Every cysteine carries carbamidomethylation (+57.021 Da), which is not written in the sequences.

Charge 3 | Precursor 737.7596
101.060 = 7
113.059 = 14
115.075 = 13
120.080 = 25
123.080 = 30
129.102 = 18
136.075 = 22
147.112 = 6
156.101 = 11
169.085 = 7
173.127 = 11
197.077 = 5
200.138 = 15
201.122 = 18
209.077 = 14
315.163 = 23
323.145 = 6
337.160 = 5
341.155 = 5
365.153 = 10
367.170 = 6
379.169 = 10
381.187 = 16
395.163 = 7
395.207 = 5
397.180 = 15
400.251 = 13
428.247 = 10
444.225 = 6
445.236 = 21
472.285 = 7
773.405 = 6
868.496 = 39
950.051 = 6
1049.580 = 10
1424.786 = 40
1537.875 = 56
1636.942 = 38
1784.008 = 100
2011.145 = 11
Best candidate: LSNIFVIGKGNK[Lactyl]PWISLPR
Confidence: 45%
Not ruled out: LSNIFVIGK[Lactyl]GNKPWISLPR 25%
Same sequence; the site is what is uncertain.
Peak labels, assuming the first:
y15 1784.01
y13 1537.88
y12 1424.79
y7 868.50
y14 1636.94
imm F 120.08
b3 315.16
b2 201.12
a4 400.25
y17 2011.15
a2 173.13
b4 428.25
y18++ 1049.58
y4 472.29

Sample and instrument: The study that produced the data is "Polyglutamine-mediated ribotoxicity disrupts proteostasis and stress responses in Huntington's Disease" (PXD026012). Organisms in this study: Homo sapiens and Mus musculus. The sample: method: HCD, Orbitrap MS/MS peak list (MaxQuant). Peptides were generated by digestion with trypsin. Peaks come from MaxQuant's processed lists, in which most multiply charged fragments are given as 1+.